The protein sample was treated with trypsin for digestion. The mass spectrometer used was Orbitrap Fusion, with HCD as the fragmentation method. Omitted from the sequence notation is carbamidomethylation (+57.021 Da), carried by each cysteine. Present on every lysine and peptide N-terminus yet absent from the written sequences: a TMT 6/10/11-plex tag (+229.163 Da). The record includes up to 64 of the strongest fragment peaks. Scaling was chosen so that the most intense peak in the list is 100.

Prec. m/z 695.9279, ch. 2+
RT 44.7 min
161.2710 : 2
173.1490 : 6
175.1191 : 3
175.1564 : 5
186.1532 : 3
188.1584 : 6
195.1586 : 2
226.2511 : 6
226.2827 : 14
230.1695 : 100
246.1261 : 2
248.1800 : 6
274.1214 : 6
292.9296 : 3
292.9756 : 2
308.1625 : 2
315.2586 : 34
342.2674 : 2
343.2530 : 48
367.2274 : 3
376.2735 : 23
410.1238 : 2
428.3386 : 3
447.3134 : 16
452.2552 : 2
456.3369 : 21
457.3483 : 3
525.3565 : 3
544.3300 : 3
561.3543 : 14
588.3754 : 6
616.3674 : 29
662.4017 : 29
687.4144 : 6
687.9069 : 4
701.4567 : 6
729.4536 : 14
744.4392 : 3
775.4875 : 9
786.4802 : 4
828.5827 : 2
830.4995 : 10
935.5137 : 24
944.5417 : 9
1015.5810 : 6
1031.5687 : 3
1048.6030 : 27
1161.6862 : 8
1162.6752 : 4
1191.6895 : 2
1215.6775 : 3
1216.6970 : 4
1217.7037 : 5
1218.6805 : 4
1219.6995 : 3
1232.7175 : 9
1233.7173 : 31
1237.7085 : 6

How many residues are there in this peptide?
8 residues.

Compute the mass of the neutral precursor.
1389.841 Da, obtained as 2 × (m/z − 1.00728).

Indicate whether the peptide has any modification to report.
None.

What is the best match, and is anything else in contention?
- IICITNAK, probability 99%

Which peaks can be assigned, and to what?
230.1695,intact tag
246.1261,internal IC-CO
274.1214,internal IC
315.2586,a1
343.2530,b1
376.2735,y1
428.3386,a2
447.3134,y2
456.3369,b2
544.3300,y3-NH3
561.3543,y3
588.3754,a3
616.3674,b3
662.4017,y4
687.4144,parent-NH3++
701.4567,a4
729.4536,b4
775.4875,y5
830.4995,b5
935.5137,y6
944.5417,b6
1015.5810,b7
1031.5687,y7-NH3
1048.6030,y7

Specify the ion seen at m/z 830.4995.
The signal at m/z 830.4995 corresponds to b5, namely the first 5 residues (IICIT), charge 1+.

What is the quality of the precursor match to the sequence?
Using the theoretical m/z of 695.9283, one obtains an error of -0.5 ppm.

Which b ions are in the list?
b1, b2, b3, b4, b5, b6 and b7.